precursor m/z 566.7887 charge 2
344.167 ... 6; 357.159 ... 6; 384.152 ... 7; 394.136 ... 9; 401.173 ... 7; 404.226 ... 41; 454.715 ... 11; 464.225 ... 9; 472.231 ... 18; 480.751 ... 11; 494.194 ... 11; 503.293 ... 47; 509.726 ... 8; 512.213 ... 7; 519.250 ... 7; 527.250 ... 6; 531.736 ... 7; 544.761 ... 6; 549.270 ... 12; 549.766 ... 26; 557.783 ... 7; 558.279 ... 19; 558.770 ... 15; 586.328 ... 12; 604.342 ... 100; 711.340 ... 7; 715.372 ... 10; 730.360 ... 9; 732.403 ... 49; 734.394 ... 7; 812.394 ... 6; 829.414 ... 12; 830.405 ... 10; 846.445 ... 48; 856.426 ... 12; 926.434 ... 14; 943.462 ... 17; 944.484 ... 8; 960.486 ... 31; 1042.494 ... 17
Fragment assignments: 404.226 = y(3); 503.293 = y(4); 604.342 = y(5); 732.403 = y(6); 846.445 = y(7); 960.486 = y(8); 480.751 = y(8)(2+); 401.173 = b(4); 830.405 = b(8); 586.328 = y(5)-H2O; 715.372 = y(6)-NH3; 829.414 = y(7)-NH3; 943.462 = y(8)-NH3; 472.231 = y(8)-NH3(2+); 384.152 = b(4)-NH3; 512.213 = b(5)-NH3; 711.340 = b(7)-H2O; 812.394 = b(8)-H2O; 557.783 = prec-H2O(2+); 558.279 = prec-NH3(2+)
ID: TANNQTVTQR [99%]
Mods: none | Elemental formula: C44H77N17O18 | Calculated monoisotopic mass: 1131.5632 Da | Precursor error: -0.4 ppm | Matched intensity: 69% | Bond coverage: 7 of 9 | Order not fixed by the main ion series: T1-A2, Q9-R10

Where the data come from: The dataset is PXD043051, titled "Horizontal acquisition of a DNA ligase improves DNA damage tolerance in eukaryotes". The origin of the sample is Adineta vaga. The sample: material: whole animal soluble protein extract. Peptides were generated by digestion with trypsin. Which instrument? timsTOF Pro.